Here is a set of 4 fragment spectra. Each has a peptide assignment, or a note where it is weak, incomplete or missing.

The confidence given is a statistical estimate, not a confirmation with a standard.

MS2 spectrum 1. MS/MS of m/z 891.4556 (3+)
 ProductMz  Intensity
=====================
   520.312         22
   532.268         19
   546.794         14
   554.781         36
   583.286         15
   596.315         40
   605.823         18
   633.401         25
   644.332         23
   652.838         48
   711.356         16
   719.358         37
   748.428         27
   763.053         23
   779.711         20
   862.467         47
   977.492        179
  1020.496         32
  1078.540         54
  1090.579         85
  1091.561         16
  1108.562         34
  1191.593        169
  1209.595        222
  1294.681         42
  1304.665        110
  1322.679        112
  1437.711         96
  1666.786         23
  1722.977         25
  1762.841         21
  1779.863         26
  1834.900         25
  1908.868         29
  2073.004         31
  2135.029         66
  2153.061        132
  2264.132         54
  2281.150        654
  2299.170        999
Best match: TWTKVMDFVTDLEFTVPDLVQGK as its M+3 isotope
Estimated confidence: doubtful
Could also be: TWTKVMDFVTLDEFTVPDLVQGK as its M+3 isotope - doubtful
These differ by one swap of neighbours.
Precursor neutral mass: 2671.345 Da (M+3 peak)
Assignments for the first candidate: [(2281.150, "y20"), (1209.595, "b10"), (1191.593, "y21++"), (2153.061, "y19"), (1437.711, "b12"), (2264.132, "y20-NH3"), (719.358, "b12++"), (554.781, "b9++"), (1108.562, "b9")]

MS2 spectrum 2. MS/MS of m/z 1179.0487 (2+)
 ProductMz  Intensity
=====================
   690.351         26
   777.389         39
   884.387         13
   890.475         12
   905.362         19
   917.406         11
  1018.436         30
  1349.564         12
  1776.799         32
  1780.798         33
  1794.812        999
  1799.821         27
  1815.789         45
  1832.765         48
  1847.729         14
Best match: no reliable match
Precursor neutral mass: 2356.083 Da

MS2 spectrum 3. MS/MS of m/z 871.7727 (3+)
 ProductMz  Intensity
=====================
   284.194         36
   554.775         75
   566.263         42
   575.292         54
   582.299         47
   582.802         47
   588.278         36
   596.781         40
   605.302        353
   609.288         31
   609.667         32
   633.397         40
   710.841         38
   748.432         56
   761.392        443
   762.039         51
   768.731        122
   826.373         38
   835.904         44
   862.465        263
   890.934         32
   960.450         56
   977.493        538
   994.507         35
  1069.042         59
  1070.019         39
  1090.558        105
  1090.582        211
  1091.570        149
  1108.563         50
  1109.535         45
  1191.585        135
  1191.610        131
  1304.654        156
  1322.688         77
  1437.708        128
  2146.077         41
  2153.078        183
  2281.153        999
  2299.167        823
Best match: no reliable match
Precursor neutral mass: 2612.296 Da

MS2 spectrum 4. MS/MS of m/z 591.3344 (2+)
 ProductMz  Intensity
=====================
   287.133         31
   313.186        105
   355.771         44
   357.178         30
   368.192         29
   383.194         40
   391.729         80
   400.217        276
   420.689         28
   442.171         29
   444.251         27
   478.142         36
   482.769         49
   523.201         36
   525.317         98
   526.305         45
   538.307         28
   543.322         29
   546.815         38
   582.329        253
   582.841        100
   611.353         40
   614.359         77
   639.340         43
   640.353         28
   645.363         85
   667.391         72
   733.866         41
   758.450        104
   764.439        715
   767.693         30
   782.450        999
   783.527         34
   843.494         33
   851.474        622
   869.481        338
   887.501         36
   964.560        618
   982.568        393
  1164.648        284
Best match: unassigned
Precursor neutral mass: 1180.654 Da

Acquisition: The sample was sourced from Homo sapiens. Enzyme used for proteolysis: trypsin. Spectra were recorded on timsTOF Pro using CID fragmentation.